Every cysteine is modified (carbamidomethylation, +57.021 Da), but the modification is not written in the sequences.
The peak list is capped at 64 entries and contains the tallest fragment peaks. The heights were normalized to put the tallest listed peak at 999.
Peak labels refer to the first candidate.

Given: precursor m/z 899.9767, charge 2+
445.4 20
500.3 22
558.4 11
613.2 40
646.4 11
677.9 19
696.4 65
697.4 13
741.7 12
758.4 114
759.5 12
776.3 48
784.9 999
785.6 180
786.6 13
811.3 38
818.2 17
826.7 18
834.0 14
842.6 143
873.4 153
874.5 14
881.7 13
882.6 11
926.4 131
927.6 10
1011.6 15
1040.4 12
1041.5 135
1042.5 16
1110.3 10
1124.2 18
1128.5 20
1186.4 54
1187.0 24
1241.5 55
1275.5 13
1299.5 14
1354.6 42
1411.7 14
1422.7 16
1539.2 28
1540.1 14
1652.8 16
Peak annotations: y4 at 445.4 | y7 +SLL at 758.4 | y8 +D at 873.4 | y11 +PTD at 1186.4 | y14 2+ +LRL at 784.9 | y15 2+ +D at 842.6 | b4 at 500.3 | b5 +L at 613.2 | b7 +PT at 811.3 | b8 +D at 926.4 | b9 +D at 1041.5 | b11 +SL at 1241.5 | b12 +L at 1354.6 | b15 +GQI at 1652.8 | y7 isotope at 759.5 | y8 isotope at 874.5 | b8 isotope at 927.6 | b9 isotope at 1042.5
Best match: DDLRLPTDDSLLGQIK
Chance of being right: 0.99
Modifications: none
Monoisotopic mass: 1797.9472 Da
Mass error: -4.7 ppm
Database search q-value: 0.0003
Measured neutral mass: 1797.939 Da
Order not fixed by the main ion series: L3-R4, P6-T7, S10-L11, G13-I15

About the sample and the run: The origin of the sample is Oryza sativa. Shotgun proteogenomics of undifferentiated cultured rice cells to build a proteome database that maps peptides to the rice genome and finds novel gene features. Tryptic digests were analysed unfractionated or after strong cation exchange or isoelectric focusing fractionation. Recorded for this sample: material: undifferentiated cultured cells; extract: tryptic digest; fraction: IEF fraction 1. Digestion: trypsin. Instrument = LTQ Orbitrap. MS2 resolution: low (0.5 m/z tolerance).